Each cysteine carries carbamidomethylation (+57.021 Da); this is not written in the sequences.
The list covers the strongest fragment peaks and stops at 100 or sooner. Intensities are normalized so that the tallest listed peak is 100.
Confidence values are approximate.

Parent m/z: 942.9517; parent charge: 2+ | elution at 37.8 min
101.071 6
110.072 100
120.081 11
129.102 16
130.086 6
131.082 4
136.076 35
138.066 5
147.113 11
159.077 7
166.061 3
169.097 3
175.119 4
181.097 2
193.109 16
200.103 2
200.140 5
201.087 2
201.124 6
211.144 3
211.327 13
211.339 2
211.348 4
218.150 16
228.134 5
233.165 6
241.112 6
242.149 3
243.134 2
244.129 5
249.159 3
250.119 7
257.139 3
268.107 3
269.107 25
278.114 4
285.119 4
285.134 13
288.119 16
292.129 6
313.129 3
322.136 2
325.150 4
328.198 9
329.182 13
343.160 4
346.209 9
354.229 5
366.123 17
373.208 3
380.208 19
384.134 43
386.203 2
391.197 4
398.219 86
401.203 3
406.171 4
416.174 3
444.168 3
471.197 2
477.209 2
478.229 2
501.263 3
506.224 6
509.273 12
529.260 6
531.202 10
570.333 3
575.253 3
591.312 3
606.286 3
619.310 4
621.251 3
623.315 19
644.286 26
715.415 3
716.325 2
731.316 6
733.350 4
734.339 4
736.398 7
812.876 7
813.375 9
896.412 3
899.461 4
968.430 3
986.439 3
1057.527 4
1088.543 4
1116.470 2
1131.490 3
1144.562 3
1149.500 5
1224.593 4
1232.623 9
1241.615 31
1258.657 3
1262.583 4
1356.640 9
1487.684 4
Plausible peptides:
#1 LFHMDPSGTYINYQAK (confident)
Calculated monoisotopic mass: 1883.8876 Da; Share of listed intensity explained: 78%; Order taken from the database: L1-F2, G8-T9
Ions assigned:
ion	m/z
y_1	147.11
y_2	218.15
y_3	346.21
y_4	509.27
y_5	623.32
y_6	736.40
y_7	899.46
y_9	1057.53
y_10	1144.56
y_11	1241.62
y_12	1356.64
y_13	1487.68
y_14^2+	812.88
b_3	398.22
b_4	529.26
b_5	644.29
b_9	986.44
b_10	1149.50
b_10^2+	575.25
b_11	1262.58
y_1-18	129.10
y_1-17	130.09
y_2-18	200.14
y_2-17	201.12
y_3-18	328.20
y_3-17	329.18
y_5-17	606.29
y_11-17	1224.59
b_3-18	380.21
b_9-18	968.43
b_10-18	1131.49
a_2	233.17
a_4	501.26
GT-28 internal	131.08
GT internal	159.08
QA internal	200.10
IN internal	228.13
HM-28 internal	241.11
NY-28 internal	250.12
FH-28 internal	257.14
HM internal	269.11
NY internal	278.11
FH internal	285.13
YQ internal	292.13
PSGT internal	343.16
HMD internal	384.13
YIN internal	391.20
NYQ internal	406.17
FHM internal	416.17
NYQA internal	477.21
PSGTY internal	506.22
FHMD internal	531.20
PSGTYI internal	619.31
Imm-Q	101.07
Imm-H	110.07
Imm-F	120.08
Imm-Y	136.08
y_14^2+ isotope	813.38

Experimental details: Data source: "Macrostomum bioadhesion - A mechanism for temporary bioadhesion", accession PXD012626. Species sampled: Macrostomum lignano. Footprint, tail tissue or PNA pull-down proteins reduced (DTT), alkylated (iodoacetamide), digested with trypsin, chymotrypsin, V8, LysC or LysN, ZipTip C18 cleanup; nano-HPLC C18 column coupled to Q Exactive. The sample: strain: DV1. The protease used was trypsin. Acquisition details: instrument Q Exactive, fragmentation HCD.